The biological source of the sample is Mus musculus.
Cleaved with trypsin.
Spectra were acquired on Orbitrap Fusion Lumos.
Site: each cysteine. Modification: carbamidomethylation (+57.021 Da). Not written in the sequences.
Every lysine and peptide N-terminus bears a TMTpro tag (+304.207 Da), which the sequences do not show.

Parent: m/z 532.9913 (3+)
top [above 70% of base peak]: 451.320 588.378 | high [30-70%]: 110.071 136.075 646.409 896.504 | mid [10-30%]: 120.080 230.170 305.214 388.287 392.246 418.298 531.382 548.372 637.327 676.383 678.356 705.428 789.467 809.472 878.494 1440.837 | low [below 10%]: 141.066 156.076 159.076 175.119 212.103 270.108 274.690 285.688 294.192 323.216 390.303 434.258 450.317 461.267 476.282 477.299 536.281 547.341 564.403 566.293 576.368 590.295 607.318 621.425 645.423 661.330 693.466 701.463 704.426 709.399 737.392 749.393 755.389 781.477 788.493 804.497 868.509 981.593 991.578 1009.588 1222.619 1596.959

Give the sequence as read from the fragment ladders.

For precursor m/z 532.9913 and charge 3+: neutral mass 1595.952 Da.

y ions: C-terminus first, starting mass water plus a proton (19.018):
y1 451.320: +432.302 = K(+304.21)
y2 588.378: +137.058 = H
y3 701.463: +113.085 = L/I
y4 788.493: +87.030 = S
From the last y ion up to MH+: 808.47 = a stretch of undetermined residues

In the b series, reading runs from the N-terminus and begins at a proton (1.007):
b1 418.298: +417.291 = L/I with the terminal +304.21
b2 531.382: +113.084 = L/I
b3 646.409: +115.027 = D
b4 809.472: +163.063 = Y
b5 896.504: +87.032 = S
b6 1009.588: +113.084 = L/I
From the final b ion to the whole peptide (MH+ minus water): 569.36 = a gap that could be H + K(+304.21)

Calculated mass 1595.953 Da; matched peptide LLDYSLHK. Telling L from I takes more than these masses.

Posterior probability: 99%
Ions assigned: y1 = 451.320 | y2 = 588.378 | b3 = 646.409 | imm(Y) = 136.075 | imm(H) = 110.071 | b5 = 896.504 | b1 = 418.298 | b4 = 809.472 | cleaved tag = 305.214 | b5-H2O = 878.494 | b2 = 531.382 | precursor = 1596.959 | a1 = 390.303 | b6 = 1009.588 | b6-H2O = 991.578 | y5²⁺ = 476.282 | a5 = 868.509 | y3 = 701.463 | a6 = 981.593 | y4 = 788.493 | a4 = 781.477